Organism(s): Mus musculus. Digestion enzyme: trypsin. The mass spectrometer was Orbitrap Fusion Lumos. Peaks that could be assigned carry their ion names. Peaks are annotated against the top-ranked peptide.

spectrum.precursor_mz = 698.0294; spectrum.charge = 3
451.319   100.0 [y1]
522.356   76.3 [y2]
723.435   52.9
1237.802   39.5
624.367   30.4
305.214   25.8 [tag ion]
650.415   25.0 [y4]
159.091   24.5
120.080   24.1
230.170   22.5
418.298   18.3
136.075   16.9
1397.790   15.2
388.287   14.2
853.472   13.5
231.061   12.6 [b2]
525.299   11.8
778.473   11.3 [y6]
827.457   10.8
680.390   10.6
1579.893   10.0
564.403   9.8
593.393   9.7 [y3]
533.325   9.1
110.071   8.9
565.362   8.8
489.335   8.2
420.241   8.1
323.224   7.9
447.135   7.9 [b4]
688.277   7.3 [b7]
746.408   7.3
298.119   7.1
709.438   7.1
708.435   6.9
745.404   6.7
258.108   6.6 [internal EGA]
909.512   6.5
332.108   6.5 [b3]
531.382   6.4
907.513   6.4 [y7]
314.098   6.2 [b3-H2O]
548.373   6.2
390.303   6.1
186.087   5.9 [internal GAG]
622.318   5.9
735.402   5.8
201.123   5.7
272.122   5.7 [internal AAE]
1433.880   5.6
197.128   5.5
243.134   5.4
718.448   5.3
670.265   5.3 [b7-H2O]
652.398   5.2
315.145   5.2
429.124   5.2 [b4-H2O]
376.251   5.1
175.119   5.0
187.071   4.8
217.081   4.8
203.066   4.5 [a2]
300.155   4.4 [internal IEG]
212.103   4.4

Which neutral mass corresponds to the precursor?
It comes to 2091.066 Da, via (m/z − 1.00728) × 3.

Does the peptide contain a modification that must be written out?
Modified: yes (a TMTpro tag on K19).

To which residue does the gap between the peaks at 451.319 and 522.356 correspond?
The distance between the peaks is 71.037, which fits the residue mass of alanine (A), 71.037.

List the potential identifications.
DDTDLGALAAEIEGAGAAK[TMTpro] - 99%

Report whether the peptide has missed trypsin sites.
The peptide contains none.

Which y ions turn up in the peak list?
y1, y2, y3, y4, y6 and y7.

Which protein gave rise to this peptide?
Eukaryotic translation initiation factor 5B (Eif5b, Q05D44), residues 15 to 33.